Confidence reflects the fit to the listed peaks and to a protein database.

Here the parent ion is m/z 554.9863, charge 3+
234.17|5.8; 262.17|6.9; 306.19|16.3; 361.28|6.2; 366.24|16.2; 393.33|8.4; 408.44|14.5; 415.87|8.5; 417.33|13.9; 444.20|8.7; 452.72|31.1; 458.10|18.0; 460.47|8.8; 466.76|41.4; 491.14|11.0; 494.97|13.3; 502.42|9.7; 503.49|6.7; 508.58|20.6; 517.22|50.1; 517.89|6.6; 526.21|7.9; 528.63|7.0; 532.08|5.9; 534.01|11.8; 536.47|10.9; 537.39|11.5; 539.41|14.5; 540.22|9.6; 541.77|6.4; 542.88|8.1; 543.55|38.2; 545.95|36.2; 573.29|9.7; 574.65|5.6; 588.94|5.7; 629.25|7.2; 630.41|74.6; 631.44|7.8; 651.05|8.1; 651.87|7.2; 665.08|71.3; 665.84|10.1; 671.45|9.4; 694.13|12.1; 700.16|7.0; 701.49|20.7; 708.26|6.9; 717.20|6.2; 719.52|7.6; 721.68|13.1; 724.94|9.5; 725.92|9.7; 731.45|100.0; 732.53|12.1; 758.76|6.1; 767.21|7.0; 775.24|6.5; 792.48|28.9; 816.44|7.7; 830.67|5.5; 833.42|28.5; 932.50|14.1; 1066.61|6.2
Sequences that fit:
  NFKEVTNVTGIVLTK | 99%
Modifications: none
Chemical formula: C75H127N19O23
Theoretical neutral mass: 1661.9352 Da
Error: +1.1 ppm
Share of listed intensity explained: 49%
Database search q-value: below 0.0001
Protein match: Signal recognition particle receptor FtsY (ftsY, A0A0H3KG31)
Species: Staphylococcus aureus
Precursor neutral mass: 1661.937 Da
Residues whose order the peaks leave open: K3-T6, L13-K15
Ion assignments: 361.28 -> y3; 460.47 -> y4; 630.41 -> y6; 731.45 -> y7; 366.24 -> y7²⁺; 830.67 -> y8; 415.87 -> y8²⁺; 775.24 -> y14²⁺; 262.17 -> b2; 719.52 -> b6; 833.42 -> b7; 417.33 -> b7²⁺; 932.50 -> b8; 466.76 -> b8²⁺; 545.95 -> b10²⁺; 816.44 -> b7-NH3; 408.44 -> b7-H2O²⁺; 234.17 -> a2; 517.22 -> b9²⁺ or y14³⁺; 573.29 -> y5 or y11²⁺; 701.49 -> y13²⁺ or b6-H2O; 631.44 -> y6 13C; 732.53 -> y7 13C

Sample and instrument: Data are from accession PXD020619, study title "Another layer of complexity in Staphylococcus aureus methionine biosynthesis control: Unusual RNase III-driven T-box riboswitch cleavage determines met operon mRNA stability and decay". The material is from Staphylococcus aureus subsp. aureus str. Newman. The digest was prepared with trypsin. Precursor fragmentation: CID. Expect fragment mass errors of up to 0.5 m/z.